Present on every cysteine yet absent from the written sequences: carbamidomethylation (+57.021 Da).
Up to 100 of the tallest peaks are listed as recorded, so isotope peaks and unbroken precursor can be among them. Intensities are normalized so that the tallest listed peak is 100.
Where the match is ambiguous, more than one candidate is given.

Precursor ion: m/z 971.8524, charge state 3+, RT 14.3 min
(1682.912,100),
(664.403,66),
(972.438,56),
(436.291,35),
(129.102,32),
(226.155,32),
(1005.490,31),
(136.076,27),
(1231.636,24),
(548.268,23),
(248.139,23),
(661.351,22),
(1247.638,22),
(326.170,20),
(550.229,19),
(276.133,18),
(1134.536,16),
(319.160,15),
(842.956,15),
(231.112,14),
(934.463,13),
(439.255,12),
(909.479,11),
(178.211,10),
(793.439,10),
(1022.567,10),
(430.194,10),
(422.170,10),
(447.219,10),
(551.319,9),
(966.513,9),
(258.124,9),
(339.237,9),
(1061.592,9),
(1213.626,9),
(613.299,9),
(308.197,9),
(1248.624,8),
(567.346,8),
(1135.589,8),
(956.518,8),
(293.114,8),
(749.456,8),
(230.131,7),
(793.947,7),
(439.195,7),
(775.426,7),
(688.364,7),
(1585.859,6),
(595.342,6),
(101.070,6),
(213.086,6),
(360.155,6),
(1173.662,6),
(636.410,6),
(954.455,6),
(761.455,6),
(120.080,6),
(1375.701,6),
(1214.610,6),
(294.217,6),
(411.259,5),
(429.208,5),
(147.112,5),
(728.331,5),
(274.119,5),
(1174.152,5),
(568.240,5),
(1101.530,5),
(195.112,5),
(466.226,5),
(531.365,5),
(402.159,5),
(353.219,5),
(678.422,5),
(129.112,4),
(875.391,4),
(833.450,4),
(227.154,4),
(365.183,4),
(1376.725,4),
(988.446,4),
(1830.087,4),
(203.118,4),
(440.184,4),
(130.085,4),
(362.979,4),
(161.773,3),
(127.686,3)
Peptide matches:
#1 QFYEPKPDLLPPLKLEACILTQGDK	99%
PTMs: only the fixed ones; Formula: C134H213N31O39S; Monoisotopic mass: 2912.5358 Da; Bonds covered: 15 of 24; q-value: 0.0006; Neutral mass: 2912.535 Da
What each peak is:
a1+: 101.07
immonium F: 120.08
y1-H2O+: 129.10
y1-NH3+: 130.09
immonium Y: 136.08
y1+: 147.11
PP internal: 195.11
PD internal: 213.09
PK internal: 226.16
a2+: 248.14
b2-H2O+: 258.12
CI internal: 274.12
b2+: 276.13
YE internal: 293.11
LPP internal: 308.20
y3+: 319.16
PDL internal: 326.17
PLK internal: 339.24
TQGD internal: 402.16
b3-NH3+: 422.17
y4-H2O+: 429.21
y4-NH3+: 430.19
PPLK internal: 436.29
b3+: 439.20
PDLL internal: 439.26
y4+: 447.22
y5+: 548.27
b4-H2O+: 550.23
PKPDL internal: 551.32
b4+: 568.24
y6+: 661.35
PKPDLL internal: 664.40
PPLKLE internal: 678.42
y12++: 688.36
y14++: 793.44
y14++ isotope: 793.95
y15-NH3++: 833.45
y8+: 934.46
b8-NH3+: 988.45
y9+: 1005.49
b9-NH3+: 1101.53
y10+: 1134.54
y21++: 1173.66
b10-H2O+: 1213.63
b10-NH3+: 1214.61
b10+: 1231.64
y11+: 1247.64
y12+: 1375.70
y14+: 1585.86
y15+: 1682.91

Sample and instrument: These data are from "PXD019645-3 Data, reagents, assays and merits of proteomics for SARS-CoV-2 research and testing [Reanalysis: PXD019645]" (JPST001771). Recorded for this sample: material: cells. enzyme=trypsin. MS used: Orbitrap Fusion Lumos.